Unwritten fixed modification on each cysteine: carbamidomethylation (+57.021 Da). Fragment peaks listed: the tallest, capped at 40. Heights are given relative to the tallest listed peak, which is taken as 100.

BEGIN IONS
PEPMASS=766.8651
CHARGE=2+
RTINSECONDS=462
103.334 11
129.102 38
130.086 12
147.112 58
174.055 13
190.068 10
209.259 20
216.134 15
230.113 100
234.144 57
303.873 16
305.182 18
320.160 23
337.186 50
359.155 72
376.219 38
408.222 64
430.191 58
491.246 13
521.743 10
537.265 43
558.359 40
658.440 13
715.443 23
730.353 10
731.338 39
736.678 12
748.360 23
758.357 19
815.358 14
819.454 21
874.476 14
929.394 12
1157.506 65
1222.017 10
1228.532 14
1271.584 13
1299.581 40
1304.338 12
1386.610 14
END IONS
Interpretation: NRQCQQNLDAASK
Probability correct: 99%
Other contenders: none in contention
Modified residues: only the fixed ones
Calculated mass: 1531.7161 Da
Precursor error: -0.3 ppm
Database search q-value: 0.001
Source protein: Mitotic spindle assembly checkpoint protein MAD1 (MAD1L1, Q9Y6D9)
Taxon: Homo sapiens
Residues whose order the peaks leave open: N1-Q6
Peaks accounted for: 147.112 = y(1)+ | 234.144 = y(2)+ | 305.182 = y(3)+ | 376.219 = y(4)+ | 491.246 = y(5)+ | 815.358 = b(6)+ | 929.394 = b(7)+ | 521.743 = b(8)++ | 1157.506 = b(9)+ | 1228.532 = b(10)+ | 1299.581 = b(11)+ | 1386.610 = b(12)+ | 129.102 = y(1)-H2O+ | 130.086 = y(1)-NH3+ | 216.134 = y(2)-H2O+ | 1271.584 = a(11)+ | 758.357 = precursor-NH3++ | 230.113 = AAS internal

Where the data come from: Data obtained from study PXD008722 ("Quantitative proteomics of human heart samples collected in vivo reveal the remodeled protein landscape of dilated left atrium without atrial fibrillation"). In terms of species, the sample is from Homo sapiens. Proteolysis: trypsin. Instrument and fragmentation method: Q Exactive, HCD.